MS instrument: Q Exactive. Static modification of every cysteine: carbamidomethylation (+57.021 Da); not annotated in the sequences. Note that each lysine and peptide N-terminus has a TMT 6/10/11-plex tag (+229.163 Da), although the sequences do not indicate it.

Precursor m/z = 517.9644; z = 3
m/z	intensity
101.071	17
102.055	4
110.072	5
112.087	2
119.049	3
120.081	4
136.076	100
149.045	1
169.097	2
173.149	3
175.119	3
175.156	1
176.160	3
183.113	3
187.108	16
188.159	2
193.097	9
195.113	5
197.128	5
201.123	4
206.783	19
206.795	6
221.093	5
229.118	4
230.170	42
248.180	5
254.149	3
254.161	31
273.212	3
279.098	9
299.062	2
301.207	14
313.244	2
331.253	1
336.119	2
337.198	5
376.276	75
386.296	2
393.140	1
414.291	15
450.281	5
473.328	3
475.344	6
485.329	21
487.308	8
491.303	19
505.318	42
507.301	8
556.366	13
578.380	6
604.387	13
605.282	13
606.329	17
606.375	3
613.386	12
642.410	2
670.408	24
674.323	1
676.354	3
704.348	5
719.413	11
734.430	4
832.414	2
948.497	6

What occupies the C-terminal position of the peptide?
K, lysine.

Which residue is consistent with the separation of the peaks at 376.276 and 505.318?
The two peaks differ by 129.042; this matches glutamate (E), residue mass 129.043.

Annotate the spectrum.
immonium E 102.055 | immonium Y 136.076 | int. GY-CO 193.097 | int. VE-CO 201.123 | int. GY 221.093 | int. VE 229.118 | cleaved tag 230.170 | a(1) 273.212 | int. YD 279.098 | b(1) 301.207 | int. GYD 336.119 | y(1) 376.276 | a(2) 386.296 | int. GGYD 393.140 | b(2) 414.291 | b(3) 485.329 | y(2)-H2O 487.308 | y(2) 505.318 | b(4) 556.366 | y(3) 604.387 | b(5) 613.386 | a(6) 642.410 | b(6) 670.408 | y(4) 719.413 | b(8) 948.497

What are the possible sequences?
{"ALAAGGYDVEK": "strong, 90%", "LVPT[Phospho]LDLDK": "very weak, 5%"}
Different peptides fit this precursor.

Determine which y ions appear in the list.
y1, y2, y3 and y4.

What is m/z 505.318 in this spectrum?
That peak, m/z 505.318, is y(2): the last 2 residues (EK), charge 1+.

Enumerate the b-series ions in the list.
b1, b2, b3, b4, b5, b6 and b8.

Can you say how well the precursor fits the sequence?
Theory gives m/z 517.9643; the error is then +0.2 ppm.